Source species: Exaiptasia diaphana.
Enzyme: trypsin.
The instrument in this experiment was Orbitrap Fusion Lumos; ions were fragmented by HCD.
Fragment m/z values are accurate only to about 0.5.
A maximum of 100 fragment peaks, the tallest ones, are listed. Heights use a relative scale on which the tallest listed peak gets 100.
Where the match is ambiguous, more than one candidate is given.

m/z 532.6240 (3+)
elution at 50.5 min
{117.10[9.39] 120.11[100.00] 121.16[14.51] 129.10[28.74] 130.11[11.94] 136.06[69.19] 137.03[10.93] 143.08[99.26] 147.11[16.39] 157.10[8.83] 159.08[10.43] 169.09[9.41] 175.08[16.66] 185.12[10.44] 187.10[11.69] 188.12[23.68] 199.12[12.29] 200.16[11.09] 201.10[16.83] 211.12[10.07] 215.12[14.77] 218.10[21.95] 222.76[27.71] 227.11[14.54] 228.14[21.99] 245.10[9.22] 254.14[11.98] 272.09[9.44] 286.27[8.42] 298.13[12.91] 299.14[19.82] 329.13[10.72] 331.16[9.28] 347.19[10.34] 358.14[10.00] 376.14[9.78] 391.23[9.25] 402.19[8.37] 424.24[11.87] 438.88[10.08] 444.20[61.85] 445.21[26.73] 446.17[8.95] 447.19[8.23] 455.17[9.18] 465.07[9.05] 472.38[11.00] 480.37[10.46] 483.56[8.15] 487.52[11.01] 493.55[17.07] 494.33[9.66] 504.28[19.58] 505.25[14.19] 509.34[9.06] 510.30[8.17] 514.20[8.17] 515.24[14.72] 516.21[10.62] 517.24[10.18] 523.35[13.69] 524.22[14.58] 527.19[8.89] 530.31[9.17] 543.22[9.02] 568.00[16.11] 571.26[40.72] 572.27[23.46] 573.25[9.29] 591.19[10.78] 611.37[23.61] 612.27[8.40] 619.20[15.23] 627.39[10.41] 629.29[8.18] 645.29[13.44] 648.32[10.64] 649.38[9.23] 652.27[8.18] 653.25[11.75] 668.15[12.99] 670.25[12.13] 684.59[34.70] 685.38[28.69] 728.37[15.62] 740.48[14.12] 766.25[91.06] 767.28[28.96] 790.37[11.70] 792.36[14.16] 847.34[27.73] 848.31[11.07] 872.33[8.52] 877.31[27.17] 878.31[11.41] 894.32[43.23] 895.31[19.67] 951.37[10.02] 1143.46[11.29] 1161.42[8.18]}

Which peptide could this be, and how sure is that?
* VQFSSSIGPYKGGLR (secure, 99%)

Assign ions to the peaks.
120.11 -> imm(F), 136.06 -> imm(Y), 175.08 -> y1, 211.12 -> b2-NH3, 228.14 -> b2, 347.19 -> a3 or y6++, 402.19 -> y4, 424.24 -> y8++, 444.20 -> b4-H2O, 524.22 -> y10++, 530.31 -> y5, 568.00 -> y11++, 611.37 -> y12++, 684.59 -> y13++, 790.37 -> y7, 847.34 -> y8, 848.31 -> y8 isotope

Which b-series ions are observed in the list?
b2.

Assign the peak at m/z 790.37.
m/z 790.37 = y7; the last 7 residues (PYKGGLR), charge 1+.